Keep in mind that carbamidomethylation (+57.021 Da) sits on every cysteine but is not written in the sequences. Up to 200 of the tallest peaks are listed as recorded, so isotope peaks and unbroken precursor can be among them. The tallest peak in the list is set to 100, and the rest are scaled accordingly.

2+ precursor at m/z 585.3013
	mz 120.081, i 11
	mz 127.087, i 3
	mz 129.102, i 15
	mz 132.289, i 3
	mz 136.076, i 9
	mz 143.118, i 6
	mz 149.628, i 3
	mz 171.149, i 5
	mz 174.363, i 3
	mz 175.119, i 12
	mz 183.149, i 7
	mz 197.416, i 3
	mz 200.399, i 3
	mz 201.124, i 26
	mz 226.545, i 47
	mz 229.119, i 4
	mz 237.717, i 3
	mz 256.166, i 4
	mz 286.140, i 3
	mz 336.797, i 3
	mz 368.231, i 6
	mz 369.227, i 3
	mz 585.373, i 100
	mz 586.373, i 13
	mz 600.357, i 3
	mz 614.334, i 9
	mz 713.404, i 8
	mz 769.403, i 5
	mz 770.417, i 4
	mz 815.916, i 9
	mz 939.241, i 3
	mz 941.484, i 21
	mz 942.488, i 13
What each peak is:
175.119: y1 +R
614.334: y4 +YIY
713.404: y5 +V
941.484: y8 +GGN
229.119: b2 +DL
286.140: b3 +G
201.124: a2
136.076: imm. Y
942.488: y8 iso1
Likeliest peptide: DLGGNVYIYR (99%)
Modifications: none
Formula: C53H80N14O16
Calculated mass: 1168.5877 Da
Matched intensity: 29%
Bonds covered: 5 of 9
Observed mass: 1168.588 Da

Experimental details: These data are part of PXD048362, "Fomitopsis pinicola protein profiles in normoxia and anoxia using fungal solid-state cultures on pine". Organism(s): Fomitopsis pinicola. Digestion protease: trypsin. Note that the instrument was Orbitrap Exploris 480.